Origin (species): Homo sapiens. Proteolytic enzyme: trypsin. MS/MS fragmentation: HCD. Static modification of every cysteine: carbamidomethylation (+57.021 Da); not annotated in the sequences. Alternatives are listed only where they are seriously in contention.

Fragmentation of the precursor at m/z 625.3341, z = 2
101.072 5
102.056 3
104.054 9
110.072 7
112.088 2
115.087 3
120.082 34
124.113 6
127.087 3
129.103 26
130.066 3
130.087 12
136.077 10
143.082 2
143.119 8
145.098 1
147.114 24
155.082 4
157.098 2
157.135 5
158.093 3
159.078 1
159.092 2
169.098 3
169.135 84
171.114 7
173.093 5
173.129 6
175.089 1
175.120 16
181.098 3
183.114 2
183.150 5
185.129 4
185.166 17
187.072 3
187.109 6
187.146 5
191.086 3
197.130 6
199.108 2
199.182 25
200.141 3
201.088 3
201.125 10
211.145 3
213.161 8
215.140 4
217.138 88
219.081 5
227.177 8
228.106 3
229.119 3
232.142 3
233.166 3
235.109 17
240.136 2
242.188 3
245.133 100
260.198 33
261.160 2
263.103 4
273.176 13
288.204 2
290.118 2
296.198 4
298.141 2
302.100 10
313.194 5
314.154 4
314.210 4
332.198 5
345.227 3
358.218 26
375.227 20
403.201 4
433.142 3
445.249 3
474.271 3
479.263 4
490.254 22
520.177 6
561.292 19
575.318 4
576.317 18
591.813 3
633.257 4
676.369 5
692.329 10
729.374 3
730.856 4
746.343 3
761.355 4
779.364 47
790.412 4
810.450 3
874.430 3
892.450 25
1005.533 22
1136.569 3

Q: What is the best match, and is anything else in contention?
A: LMLISMAN(deam)DLK
Probability correct: 0.99

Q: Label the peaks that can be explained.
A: immonium M at 104.054, y1-H2O at 129.103, y1-NH3 at 130.087, y1 at 147.114, int(AN(deam)-CO) at 159.078, int(IS-CO) at 173.129, int(IS-H2O) at 183.114, int(AN(deam)) at 187.072, int(SM-CO) at 191.086, int(LI-CO) at 199.182, int(IS) at 201.125, a2 at 217.138, int(SM) at 219.081, int(LI) at 227.177, int(DL) at 229.119, y2-H2O at 242.188, b2 at 245.133, y2 at 260.198, int(SMA) at 290.118, int(LIS-H2O) at 296.198, int(AN(deam)D) at 302.100, int(LIS) at 314.210, b3 at 358.218, y3 at 375.227, int(ISMA) at 403.201, int(MAN(deam)D) at 433.142, int(MLIS) at 445.249, y4 at 490.254, y5 at 561.292, y6 at 692.329, y7-H2O at 761.355, y7 at 779.364, y8 at 892.450, y9 at 1005.533, y10 at 1136.569

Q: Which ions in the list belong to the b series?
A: b2 and b3.